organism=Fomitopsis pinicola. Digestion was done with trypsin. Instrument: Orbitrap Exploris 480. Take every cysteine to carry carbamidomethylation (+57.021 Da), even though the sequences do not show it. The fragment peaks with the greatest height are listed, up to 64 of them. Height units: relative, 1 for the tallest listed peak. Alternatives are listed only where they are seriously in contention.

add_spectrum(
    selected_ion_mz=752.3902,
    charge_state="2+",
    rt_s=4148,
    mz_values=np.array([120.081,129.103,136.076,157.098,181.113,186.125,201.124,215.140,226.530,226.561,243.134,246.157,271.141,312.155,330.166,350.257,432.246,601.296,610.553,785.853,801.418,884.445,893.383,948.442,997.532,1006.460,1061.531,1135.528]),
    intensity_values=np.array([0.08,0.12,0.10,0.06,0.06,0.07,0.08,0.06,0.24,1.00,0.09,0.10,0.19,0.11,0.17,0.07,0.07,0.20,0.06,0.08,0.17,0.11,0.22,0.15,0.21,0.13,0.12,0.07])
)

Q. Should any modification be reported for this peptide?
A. Yes. What should be reported: oxidation on M6.

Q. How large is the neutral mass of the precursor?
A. Neutral mass = 2 × (m/z − 1.00728) = 1502.766 Da.

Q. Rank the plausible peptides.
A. IESILM(+15.99)SLPEEAR (very high, 99%)

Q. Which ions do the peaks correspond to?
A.
a2+: 215.14
b2+: 243.13
y2+: 246.16
b3-H2O+: 312.16
b3+: 330.17
y5+: 601.30
y7+: 801.42
y8-CH4SO+: 884.45
y8+: 948.44
y9-CH4SO+: 997.53
y9+: 1061.53

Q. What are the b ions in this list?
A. b2 and b3.